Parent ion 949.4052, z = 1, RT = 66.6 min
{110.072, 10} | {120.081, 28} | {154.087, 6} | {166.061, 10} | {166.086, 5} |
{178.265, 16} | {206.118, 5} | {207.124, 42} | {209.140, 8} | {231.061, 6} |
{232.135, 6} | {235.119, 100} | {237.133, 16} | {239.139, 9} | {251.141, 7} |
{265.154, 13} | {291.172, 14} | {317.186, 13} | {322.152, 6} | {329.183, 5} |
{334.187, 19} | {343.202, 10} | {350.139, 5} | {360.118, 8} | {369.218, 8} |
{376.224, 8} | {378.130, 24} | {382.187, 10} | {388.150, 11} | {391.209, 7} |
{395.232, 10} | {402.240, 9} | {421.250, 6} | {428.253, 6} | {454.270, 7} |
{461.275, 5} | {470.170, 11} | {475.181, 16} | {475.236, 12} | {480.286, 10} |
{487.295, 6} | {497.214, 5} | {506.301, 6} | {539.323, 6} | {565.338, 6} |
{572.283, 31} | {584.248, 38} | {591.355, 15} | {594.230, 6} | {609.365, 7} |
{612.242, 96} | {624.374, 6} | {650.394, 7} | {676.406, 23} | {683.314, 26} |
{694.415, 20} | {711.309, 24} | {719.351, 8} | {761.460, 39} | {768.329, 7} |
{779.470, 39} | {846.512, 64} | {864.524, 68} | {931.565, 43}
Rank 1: DDFPHVGY - 99%
Calculated mass: 948.3977 Da
Mass error: +0.2 ppm
Explained intensity: 33%
Bonds covered: 6 of 7
Taxon: Homo sapiens
Residues whose order the peaks leave open: none
Peak labels:
{110.072, 10} immonium H | {120.081, 28} immonium F | {154.087, 6} ? | {166.061, 10} ? | {166.086, 5} ? |
{178.265, 16} ? | {206.118, 5} ? | {207.124, 42} ? | {209.140, 8} ? | {231.061, 6} b2+ |
{232.135, 6} ? | {235.119, 100} ? | {237.133, 16} ? | {239.139, 9} ? | {251.141, 7} ? |
{265.154, 13} ? | {291.172, 14} ? | {317.186, 13} ? | {322.152, 6} ? | {329.183, 5} ? |
{334.187, 19} internal PHV | {343.202, 10} ? | {350.139, 5} a3+ | {360.118, 8} ? | {369.218, 8} ? |
{376.224, 8} ? | {378.130, 24} b3+ | {382.187, 10} internal FPH | {388.150, 11} ? | {391.209, 7} internal PHVG |
{395.232, 10} ? | {402.240, 9} ? | {421.250, 6} ? | {428.253, 6} ? | {454.270, 7} ? |
{461.275, 5} ? | {470.170, 11} ? | {475.181, 16} b4+ | {475.236, 12} ? | {480.286, 10} ? |
{487.295, 6} ? | {497.214, 5} internal DFPH | {506.301, 6} ? | {539.323, 6} ? | {565.338, 6} ? |
{572.283, 31} y5+ | {584.248, 38} a5+ | {591.355, 15} ? | {594.230, 6} b5-H2O+ | {609.365, 7} ? |
{612.242, 96} b5+ | {624.374, 6} ? | {650.394, 7} ? | {676.406, 23} ? | {683.314, 26} a6+ |
{694.415, 20} ? | {711.309, 24} b6+ | {719.351, 8} y6+ | {761.460, 39} ? | {768.329, 7} b7+ |
{779.470, 39} ? | {846.512, 64} ? | {864.524, 68} ? | {931.565, 43} ?

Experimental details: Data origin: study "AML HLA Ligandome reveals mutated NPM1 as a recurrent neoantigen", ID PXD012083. The sample was sourced from Homo sapiens. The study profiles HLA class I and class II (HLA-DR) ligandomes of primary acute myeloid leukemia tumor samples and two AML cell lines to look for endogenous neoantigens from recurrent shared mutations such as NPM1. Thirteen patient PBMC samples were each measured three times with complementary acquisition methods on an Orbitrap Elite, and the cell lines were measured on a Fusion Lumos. Conditions of this sample: clinical group: acute myeloid leukemia; extract: HLA-bound peptides (immunoprecipitation). The spectra come from peptides that were not subjected to protease digestion. Method used for fragmentation: HCD.